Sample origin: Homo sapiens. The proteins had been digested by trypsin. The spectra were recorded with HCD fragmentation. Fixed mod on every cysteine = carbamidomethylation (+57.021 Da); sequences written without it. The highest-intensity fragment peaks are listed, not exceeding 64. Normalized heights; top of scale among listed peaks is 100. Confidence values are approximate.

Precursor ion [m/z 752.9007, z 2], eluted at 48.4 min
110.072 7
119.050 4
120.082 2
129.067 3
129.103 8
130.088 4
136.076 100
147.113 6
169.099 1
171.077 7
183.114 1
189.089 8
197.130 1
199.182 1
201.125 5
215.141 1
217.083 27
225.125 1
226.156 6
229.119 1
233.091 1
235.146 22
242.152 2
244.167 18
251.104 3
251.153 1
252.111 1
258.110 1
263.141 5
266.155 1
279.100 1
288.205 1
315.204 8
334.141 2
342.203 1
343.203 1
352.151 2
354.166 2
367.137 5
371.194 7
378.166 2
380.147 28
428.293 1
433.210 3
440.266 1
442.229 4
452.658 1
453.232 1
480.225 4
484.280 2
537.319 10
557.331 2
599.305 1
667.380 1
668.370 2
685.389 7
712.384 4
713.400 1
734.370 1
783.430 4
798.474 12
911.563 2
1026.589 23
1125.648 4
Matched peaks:
- y1 +K, 147.113
- y2 +P, 244.167
- y3 +A, 315.204
- y4 +L, 428.293
- y5 +E, 557.331
- y6 +Q, 685.389
- y6^2+, 343.203
- y7 +I, 798.474
- y8 +L, 911.563
- y9 +N(deam), 1026.589
- y10 +V, 1125.648
- b2 +TD, 217.083
- b3 +Y, 380.147
- y1-H2O, 129.103
- y1-NH3, 130.088
- y2-H2O, 226.156
- y6-H2O, 667.380
- y6-NH3, 668.370
- a2, 189.089
- a3, 352.151
- int AP, 169.099
- int N(deam)L-CO, 201.125
- int N(deam)L, 229.119
- int YV-CO, 235.146
- int IQ, 242.152
- int DY-CO, 251.104
- int QE, 258.110
- int YV, 263.141
- int DY, 279.100
- int N(deam)LI, 342.203
- int IQE, 371.194
- int DYV, 378.166
- int QELA, 442.229
- int LIQE, 484.280
- Y immonium, 136.076
Proposed peptide: TDYVN(deam)LIQELAPK
ID confidence: 99%
Modified residues: deamidation on N5
Formula: C68H109N15O23
Error: +3.2 ppm
Matched intensity: 81%
Cleavages seen: 11 of 12
From protein: Cerebral dopamine neurotrophic factor (CDNF, Q49AH0)
Protein's organism: Homo sapiens
Stretches of unproven order: T1-D2